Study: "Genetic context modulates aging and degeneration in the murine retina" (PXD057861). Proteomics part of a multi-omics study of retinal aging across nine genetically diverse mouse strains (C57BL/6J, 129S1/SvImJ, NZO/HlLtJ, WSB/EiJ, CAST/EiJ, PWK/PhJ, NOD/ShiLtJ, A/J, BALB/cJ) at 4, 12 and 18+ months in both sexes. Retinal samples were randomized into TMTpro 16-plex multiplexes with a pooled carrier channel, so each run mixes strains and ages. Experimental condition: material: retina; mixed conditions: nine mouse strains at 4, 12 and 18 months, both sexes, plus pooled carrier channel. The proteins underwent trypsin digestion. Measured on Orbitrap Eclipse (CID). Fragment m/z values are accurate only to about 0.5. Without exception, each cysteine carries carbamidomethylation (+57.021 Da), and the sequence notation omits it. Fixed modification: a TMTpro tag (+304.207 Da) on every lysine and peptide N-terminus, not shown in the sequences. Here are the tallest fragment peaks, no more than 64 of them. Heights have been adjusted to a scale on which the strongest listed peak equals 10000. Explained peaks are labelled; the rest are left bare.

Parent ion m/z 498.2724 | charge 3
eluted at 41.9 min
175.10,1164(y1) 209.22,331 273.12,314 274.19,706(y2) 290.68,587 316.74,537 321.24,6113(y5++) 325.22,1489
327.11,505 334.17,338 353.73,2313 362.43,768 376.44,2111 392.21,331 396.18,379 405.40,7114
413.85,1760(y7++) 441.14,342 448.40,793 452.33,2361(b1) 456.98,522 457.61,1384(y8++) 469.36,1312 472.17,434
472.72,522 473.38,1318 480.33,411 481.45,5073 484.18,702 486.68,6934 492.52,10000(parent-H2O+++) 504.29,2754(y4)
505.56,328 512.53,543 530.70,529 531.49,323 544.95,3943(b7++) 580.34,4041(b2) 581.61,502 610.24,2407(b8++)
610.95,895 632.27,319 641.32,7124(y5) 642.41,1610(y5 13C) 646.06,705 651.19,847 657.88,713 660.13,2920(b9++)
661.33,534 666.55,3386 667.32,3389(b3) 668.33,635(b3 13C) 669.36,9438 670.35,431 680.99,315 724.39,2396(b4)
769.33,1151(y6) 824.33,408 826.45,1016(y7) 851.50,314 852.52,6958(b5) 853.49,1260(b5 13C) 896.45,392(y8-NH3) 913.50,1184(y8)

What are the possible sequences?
{"FQSGQHVMVR": "confident, 99%"}